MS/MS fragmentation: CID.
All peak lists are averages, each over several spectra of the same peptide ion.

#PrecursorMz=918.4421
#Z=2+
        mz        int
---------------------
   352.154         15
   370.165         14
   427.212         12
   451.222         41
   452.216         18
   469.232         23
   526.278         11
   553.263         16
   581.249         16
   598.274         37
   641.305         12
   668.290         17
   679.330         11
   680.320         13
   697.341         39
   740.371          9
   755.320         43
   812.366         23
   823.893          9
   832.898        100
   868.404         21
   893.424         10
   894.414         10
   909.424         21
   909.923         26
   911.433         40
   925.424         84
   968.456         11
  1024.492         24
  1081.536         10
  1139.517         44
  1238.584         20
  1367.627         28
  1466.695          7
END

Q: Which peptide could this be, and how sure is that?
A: GNPTVEVDVGLSDGSYAR
Assignment confidence: high, 99%

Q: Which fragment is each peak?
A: 352.154 is b4-H2O, 370.165 is b4, 427.212 is PTVE internal, 451.222 is b5-H2O, 469.232 is b5, 526.278 is PTVEV internal, 553.263 is y5, 581.249 is b6-NH3, 598.274 is b6, 641.305 is PTVEVD internal, 668.290 is y6, 679.330 is b7-H2O, 680.320 is b7-NH3, 697.341 is b7, 755.320 is y7, 812.366 is b8, 823.893 is y16-H2O++, 832.898 is y16++, 868.404 is y8, 893.424 is b9-H2O, 894.414 is b9-NH3, 909.424 is precursor-H2O++, 909.923 is precursor-NH3++, 911.433 is b9, 925.424 is y9, 968.456 is b10, 1024.492 is y10, 1081.536 is b11, 1139.517 is y11, 1238.584 is y12, 1367.627 is y13, 1466.695 is y14

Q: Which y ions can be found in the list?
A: y5, y6, y7, y8, y9, y10, y11, y12, y13, y14 and y16.

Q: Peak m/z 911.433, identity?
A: m/z 911.433, ion b9, the first 9 residues (GNPTVEVDV), charge 1+.